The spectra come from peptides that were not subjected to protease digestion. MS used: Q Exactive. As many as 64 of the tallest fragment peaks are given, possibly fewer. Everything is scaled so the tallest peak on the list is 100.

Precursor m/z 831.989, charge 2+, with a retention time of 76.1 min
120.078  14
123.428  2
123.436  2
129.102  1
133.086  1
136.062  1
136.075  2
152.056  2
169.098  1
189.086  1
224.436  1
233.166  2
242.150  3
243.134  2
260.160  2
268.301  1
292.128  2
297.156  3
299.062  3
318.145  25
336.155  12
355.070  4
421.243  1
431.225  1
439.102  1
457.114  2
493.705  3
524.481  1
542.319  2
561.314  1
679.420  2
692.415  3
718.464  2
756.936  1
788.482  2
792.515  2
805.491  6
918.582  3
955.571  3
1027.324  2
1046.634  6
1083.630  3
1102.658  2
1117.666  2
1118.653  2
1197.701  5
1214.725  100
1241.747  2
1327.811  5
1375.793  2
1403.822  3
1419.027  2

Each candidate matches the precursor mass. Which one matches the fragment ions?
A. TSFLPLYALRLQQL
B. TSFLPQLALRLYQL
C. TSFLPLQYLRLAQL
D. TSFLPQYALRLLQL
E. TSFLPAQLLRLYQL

E, peptide TSFLPAQLLRLYQL. Matched b and y ions: 7 for A, 9 for B, 7 for C, 7 for D and 11 for E.

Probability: 0.99
Fragment matches:
120.078	imm F
136.075	imm Y
169.098	int PA
189.086	b2
242.150	y2-H2O
243.134	y2-NH3
260.160	y2
292.128	int YQ
297.156	int PAQ
318.145	b3-H2O
336.155	b3
431.225	b4-H2O
561.314	int RLYQ
679.420	int PAQLLR
692.415	y5
805.491	y6
918.582	y7
1046.634	y8
1117.666	y9
1197.701	y10-NH3
1214.725	y10
1327.811	y11
1403.822	b12